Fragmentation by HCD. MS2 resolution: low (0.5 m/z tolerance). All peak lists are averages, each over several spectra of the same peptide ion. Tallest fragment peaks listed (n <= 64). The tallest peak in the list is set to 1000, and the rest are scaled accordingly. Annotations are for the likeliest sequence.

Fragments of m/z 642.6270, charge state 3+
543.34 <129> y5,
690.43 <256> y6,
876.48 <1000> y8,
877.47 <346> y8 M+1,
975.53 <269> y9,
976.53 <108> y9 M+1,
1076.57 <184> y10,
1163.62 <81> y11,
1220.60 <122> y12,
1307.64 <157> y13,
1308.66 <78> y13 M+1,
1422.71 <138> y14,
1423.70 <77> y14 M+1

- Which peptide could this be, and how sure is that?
  * AFVWDSGSTVGEFDGHSK, almost certain, 99%

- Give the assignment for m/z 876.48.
  m/z 876.48 represents y8, namely the last 8 residues (GEFDGHSK), charge 1+.